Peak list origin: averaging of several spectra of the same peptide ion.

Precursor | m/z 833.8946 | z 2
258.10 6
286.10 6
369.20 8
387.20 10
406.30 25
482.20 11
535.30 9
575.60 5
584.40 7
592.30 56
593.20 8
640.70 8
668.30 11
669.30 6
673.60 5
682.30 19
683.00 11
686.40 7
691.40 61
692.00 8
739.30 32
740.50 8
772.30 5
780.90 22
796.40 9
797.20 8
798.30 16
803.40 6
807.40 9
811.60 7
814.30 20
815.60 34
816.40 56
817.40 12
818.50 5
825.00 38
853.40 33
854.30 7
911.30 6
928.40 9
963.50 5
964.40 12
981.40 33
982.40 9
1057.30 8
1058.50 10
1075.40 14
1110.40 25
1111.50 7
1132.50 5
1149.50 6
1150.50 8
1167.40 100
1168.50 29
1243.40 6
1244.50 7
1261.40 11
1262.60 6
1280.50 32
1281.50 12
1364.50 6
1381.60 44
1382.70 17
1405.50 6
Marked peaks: 406.30: y4, 535.30: y5 +E, 592.30: y6 +G, 739.30: y7 +F, 853.40: y8 +N, 981.40: y9 +Q, 1110.40: y10 +E, 1167.40: y11 +G, 584.40: y11^2, 1280.50: y12 +L, 640.70: y12^2, 1381.60: y13 +T, 691.40: y13^2, 286.10: b2 +WV, 387.20: b3 +T, 686.40: b6 +LGE, 814.30: b7 +Q, 928.40: b8 +N, 1075.40: b9 +F, 1132.50: b10 +G, 1261.40: b11 +E, 1405.50: b13 +GS, 963.50: y9-H2O, 964.40: y9-NH3, 1149.50: y11-H2O, 1150.50: y11-NH3, 1364.50: y13-NH3, 682.30: y13-H2O^2, 369.20: b3-H2O, 482.20: b4-H2O, 668.30: b6-H2O, 796.40: b7-H2O, 911.30: b8-NH3, 1057.30: b9-H2O, 1058.50: b9-NH3, 1243.40: b11-H2O, 1244.50: b11-NH3, 258.10: a2, 825.00: parent-H2O^2, 593.20: y6+i, 669.30: b6-H2O+i, 854.30: y8+i, 982.40: y9+i, 1111.50: y10+i, 1168.50: y11+i, 1281.50: y12+i, 1382.70: y13+i
Top candidate: WVTLGEQNFGEGSSR, 99%
Chemical formula: C72H107N21O25 | Backbone bonds with an ion: 11 of 14 | From protein: Aconitate hydratase, mitochondrial (SPAC24C9.06c, O13966) | Organism: Schizosaccharomyces pombe | Order not shown by the fragments: W1-V2, G12-S13, S14-R15

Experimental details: The sample was taken from Schizosaccharomyces pombe. Note that fragmentation was by CID. Fragment masses are of low resolution, good to about 0.5 m/z.